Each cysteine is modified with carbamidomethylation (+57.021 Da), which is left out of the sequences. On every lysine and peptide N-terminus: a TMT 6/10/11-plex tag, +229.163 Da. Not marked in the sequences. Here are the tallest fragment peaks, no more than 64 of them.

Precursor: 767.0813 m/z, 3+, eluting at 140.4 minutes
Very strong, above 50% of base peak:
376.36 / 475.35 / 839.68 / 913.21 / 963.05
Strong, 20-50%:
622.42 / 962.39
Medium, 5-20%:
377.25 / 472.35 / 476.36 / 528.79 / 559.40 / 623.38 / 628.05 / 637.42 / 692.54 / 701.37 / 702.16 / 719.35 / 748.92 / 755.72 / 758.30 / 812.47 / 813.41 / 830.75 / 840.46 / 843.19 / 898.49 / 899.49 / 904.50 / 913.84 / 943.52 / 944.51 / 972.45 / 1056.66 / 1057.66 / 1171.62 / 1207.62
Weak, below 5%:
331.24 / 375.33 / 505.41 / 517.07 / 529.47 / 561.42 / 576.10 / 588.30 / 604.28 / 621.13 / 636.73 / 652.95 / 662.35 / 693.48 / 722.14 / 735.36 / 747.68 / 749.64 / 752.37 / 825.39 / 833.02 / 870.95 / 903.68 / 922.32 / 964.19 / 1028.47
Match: EISPGVMIDTEEFFVK
Confidence: high
Chemical formula: C100[13C]8H169N19[15N]2O31S | Monoisotopic mass: 2298.2223 Da | Share of listed intensity explained: 63% | Bonds covered: 10 of 15 | From protein: Chromodomain-helicase-DNA-binding protein 9 (CHD9, Q3L8U1) | Protein's organism: Homo sapiens | Observed mass: 2298.222 Da
Peak labels: 913.21 is b14^2, 839.68 is b13^2, 475.35 is y2, 376.36 is y1, 962.39 is b15^2, 622.42 is y3, 812.47 is b6, 692.54 is b11-H2O^2, 559.40 is b3, 898.49 is y5, 943.52 is b7, 472.35 is b2, 377.25 is y1+i, 701.37 is b11^2, 623.38 is y3+i, 528.79 is b8^2, 476.36 is y2+i, 1056.66 is b8, 1171.62 is b9, 899.49 is y5+i, 944.51 is b7+i, 870.95 is y13^2, 331.24 is a1

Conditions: This one is from Homo sapiens. Sample conditions: fraction: 5. Digestion protease: trypsin. Mass spectrometer: Orbitrap Fusion Lumos. Fragmentation method: CID. Expect fragment mass errors of up to 0.5 m/z.